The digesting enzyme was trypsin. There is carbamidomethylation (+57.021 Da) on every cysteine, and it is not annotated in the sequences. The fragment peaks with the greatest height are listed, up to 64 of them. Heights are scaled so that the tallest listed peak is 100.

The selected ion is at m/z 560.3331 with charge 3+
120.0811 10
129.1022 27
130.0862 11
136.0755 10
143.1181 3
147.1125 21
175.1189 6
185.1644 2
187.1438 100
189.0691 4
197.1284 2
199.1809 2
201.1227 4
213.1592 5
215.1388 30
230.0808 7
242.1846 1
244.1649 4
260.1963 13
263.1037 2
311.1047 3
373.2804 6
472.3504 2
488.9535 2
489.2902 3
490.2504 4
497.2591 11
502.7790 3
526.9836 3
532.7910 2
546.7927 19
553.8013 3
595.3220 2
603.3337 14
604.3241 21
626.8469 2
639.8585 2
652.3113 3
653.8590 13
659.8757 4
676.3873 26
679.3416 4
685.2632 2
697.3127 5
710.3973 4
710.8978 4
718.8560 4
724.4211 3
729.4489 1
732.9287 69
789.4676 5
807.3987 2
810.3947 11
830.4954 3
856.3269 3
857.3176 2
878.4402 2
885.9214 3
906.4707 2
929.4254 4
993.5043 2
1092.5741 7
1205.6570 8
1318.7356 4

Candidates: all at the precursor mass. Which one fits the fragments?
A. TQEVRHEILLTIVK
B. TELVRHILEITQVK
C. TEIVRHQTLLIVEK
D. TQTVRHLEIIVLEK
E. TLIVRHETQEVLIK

Answer E: TLIVRHETQEVLIK. The matched b and y ions number 5 for A, 3 for B, 2 for C, 2 for D and 15 for E.

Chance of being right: 0.99
Ion assignments: y1-H2O at 129.1022, y1-NH3 at 130.0862, y1 at 147.1125, int IV-CO at 185.1644, y3^2+ at 187.1438, b2-H2O at 197.1284, int IV at 213.1592, b2 at 215.1388, y2-H2O at 242.1846, y2 at 260.1963, y3 at 373.2804, y4 at 472.3504, y12^3+ at 488.9535, y12^3+ M+1 at 489.2902, b10-H2O^2+ at 595.3220, b10^2+ at 604.3241, y10^2+ at 626.8469, b11^2+ at 653.8590, y11^2+ at 676.3873, b12^2+ at 710.3973, b12^2+ M+1 at 710.8978, y12-NH3^2+ at 724.4211, y6 at 729.4489, y12^2+ at 732.9287, y13^2+ at 789.4676, y7 at 830.4954